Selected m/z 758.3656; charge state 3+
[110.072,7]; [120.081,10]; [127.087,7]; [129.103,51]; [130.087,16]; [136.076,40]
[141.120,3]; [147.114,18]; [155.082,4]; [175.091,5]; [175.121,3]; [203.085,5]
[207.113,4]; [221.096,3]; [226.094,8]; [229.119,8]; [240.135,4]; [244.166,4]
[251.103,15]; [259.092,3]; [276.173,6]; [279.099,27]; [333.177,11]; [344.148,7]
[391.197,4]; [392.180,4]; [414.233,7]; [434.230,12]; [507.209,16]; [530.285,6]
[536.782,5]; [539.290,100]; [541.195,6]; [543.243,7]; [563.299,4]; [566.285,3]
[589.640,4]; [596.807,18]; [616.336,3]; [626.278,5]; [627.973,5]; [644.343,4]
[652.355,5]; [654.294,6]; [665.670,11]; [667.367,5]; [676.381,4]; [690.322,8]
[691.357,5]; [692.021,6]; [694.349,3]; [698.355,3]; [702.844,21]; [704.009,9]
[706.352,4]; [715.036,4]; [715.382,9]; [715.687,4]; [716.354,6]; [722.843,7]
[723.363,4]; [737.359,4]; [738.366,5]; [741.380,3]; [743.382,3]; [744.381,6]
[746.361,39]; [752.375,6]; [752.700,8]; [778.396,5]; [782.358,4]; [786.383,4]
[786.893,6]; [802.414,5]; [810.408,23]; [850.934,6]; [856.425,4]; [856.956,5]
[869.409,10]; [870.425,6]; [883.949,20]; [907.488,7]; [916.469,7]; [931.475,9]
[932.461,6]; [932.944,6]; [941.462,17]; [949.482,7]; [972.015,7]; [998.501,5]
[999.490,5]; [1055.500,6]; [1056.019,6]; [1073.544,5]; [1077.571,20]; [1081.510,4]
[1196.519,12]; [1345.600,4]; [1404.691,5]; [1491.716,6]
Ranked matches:
- YDLDFKSPDDPNRYITGEK (0.99)
Formula: C101H149N25O35; Precursor mass error: +4.5 ppm; Bond coverage: 12 of 18; Measured neutral mass: 2272.075 Da
Peak annotations: y9++ = 539.290 | y1-H2O = 129.103 | immonium Y = 136.076 | y13++ = 746.361 | b2 = 279.099 | y14++ = 810.408 | y12++ = 702.844 | y15++ = 883.949 | y9 = 1077.571 | y10++ = 596.807 | y1 = 147.114 | y16++ = 941.462 | y1-NH3 = 130.087 | b4 = 507.209 | a2 = 251.103 | y4 = 434.230 | b10 = 1196.519 | y3 = 333.177 | y17+++ = 665.670 | b7 = 869.409 | immonium F = 120.081 | y18+++ = 704.009 | int DL = 229.119 | precursor-NH3+++ = 752.700 | int DLD = 344.148 | int FK = 276.173 | y16-H2O++ = 932.461 | y5-NH3 = 530.285 | y13 = 1491.716 | y16-NH3++ = 932.944 | y18++ = 1055.500 | y12 = 1404.691 | y16+++ = 627.973 | b3 = 392.180 | int DFK = 391.197 | y13-H2O++ = 737.359

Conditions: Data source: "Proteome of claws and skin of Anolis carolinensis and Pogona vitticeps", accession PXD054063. Organisms in this study: Anolis carolinensis and Pogona vitticeps. Digestion enzyme: trypsin. Instrument used: Orbitrap Exploris 480. Fragmentation used: HCD.